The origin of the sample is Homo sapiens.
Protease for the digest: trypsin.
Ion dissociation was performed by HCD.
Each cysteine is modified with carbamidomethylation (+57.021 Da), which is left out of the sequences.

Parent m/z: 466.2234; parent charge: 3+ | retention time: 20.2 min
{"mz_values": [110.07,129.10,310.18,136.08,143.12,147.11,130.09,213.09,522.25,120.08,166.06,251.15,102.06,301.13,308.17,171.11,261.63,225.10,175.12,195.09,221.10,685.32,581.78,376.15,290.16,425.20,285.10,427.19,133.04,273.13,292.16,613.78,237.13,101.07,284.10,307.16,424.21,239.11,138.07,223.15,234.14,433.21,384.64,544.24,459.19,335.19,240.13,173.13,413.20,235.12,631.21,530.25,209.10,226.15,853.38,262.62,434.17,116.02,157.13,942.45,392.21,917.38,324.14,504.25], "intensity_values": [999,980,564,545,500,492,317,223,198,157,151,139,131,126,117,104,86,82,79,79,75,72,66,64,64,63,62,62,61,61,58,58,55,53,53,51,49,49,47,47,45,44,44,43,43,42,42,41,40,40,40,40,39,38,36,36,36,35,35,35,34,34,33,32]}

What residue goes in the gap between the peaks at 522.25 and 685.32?
The gap comes to 163.07. The residue that fits is tyrosine (Y), residue mass 163.06.

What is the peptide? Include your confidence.
AVHM[+15.9949]KEYPDYK
Est. probability: 99%

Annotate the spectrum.
- Imm-E, 102.06
- Imm-H, 110.07
- y1-H2O, 129.10
- y1-NH3, 130.09
- Imm-Y, 136.08
- a2, 143.12
- y1, 147.11
- b2, 171.11
- int(PD), 213.09
- int(VH), 237.13
- y4(2+), 261.63
- int(HM[+15.9949]), 285.10
- b3-H2O, 290.16
- y2-H2O, 292.16
- b3, 308.17
- y2, 310.18
- int(YPD), 376.15
- int(HM[+15.9949]K), 413.20
- y3, 425.20
- y4-H2O, 504.25
- y4, 522.25
- b9(2+), 544.24
- y9-CH4SO(2+), 581.78
- y9(2+), 613.78
- y5, 685.32
- y7, 942.45

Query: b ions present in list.
b2, b3 and b9.

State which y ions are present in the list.
y1, y2, y3, y4, y5, y7 and y9.

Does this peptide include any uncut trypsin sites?
After K5; 1 in total.